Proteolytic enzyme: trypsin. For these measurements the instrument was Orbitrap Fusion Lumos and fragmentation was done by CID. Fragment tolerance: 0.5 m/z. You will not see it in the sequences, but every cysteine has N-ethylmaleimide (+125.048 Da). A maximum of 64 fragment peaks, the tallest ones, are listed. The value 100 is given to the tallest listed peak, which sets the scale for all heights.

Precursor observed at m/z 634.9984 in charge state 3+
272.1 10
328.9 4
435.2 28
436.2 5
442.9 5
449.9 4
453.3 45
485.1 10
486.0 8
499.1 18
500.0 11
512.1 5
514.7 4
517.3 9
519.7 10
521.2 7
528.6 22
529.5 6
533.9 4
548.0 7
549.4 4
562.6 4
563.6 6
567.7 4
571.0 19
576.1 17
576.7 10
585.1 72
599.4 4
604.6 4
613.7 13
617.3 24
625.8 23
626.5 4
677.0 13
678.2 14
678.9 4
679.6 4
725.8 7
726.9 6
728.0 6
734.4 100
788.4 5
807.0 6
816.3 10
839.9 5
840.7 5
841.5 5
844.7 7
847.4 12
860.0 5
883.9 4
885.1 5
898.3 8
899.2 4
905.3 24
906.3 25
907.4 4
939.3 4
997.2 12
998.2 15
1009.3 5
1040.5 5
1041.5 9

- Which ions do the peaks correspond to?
  272.1 is y2, 435.2 is y3, 436.2 is y3+i, 517.3 is y8^2, 519.7 is b9-H2O^2, 528.6 is b9^2, 571.0 is b5, 576.7 is b10-NH3^2 or b10-H2O^2, 585.1 is b10^2, 613.7 is b11^2, 677.0 is y5, 678.2 is b12^2, 734.4 is y6, 816.3 is b14^2, 847.4 is y7

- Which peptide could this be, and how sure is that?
  QRTGQGLEWIGEIYPR 99%

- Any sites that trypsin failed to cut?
  The peptide has 1, after R2.

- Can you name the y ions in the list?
  y2, y3, y5, y6, y7 and y8.

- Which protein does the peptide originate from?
  Immmunoglobulin heavy chain variable region (U5JE79), residues 27 to 42 (not unique: other genes encoding it, 7).

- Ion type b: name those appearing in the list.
  b5, b9, b10, b11, b12 and b14.